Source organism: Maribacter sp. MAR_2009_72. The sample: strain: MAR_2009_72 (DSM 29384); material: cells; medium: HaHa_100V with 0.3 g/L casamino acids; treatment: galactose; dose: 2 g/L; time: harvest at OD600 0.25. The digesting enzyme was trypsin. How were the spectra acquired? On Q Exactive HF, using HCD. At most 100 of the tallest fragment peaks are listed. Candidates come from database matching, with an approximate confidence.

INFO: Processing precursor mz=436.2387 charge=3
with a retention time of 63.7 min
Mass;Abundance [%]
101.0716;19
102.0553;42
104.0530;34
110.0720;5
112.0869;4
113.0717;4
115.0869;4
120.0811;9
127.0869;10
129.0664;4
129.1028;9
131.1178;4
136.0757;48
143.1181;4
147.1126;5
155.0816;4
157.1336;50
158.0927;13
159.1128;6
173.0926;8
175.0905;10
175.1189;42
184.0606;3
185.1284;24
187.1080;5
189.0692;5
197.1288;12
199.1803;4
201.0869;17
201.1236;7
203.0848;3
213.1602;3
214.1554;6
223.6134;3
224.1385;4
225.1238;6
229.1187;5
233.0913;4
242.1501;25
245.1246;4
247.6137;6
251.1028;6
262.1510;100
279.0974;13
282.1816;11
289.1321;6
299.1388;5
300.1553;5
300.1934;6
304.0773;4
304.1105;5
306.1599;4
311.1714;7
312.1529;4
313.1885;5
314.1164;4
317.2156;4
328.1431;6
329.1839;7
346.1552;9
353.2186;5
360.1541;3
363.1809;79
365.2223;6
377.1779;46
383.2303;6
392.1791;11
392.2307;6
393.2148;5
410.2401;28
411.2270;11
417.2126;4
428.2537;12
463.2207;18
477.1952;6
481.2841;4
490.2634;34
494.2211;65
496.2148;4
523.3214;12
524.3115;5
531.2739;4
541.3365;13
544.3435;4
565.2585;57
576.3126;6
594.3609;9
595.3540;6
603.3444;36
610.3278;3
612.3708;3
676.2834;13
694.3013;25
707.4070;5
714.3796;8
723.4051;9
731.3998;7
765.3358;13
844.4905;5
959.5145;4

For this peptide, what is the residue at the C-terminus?
R = arginine.

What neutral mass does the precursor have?
1305.694 Da, i.e. (m/z − 1.00728) × 3.

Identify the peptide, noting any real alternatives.
ALYDLQLIDSR (prob. 99%)

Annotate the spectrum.
mz,ion
101.0716,immonium Q
112.0869,immonium R-NH3
136.0757,immonium Y
157.1336,a2
158.0927,y1-NH3
175.1189,y1
185.1284,b2
245.1246,y2-NH3
262.1510,y2
360.1541,y3-NH3
377.1779,y3
392.1791,int(LYD)
463.2207,b4
490.2634,y4
603.3444,y5
714.3796,y6-NH3
731.3998,y6
844.4905,y7
959.5145,y8
Likely co-fragmented peptide: QLSVLAEAMGMR (3+, m/z 435.89): b2 242.1501, y2 306.1599, b3 329.1839, y3 363.1809, b4 428.2537, y4 494.2211, b5 541.3365, y5 565.2585, b6 612.3708, y6 694.3013, y7 765.3358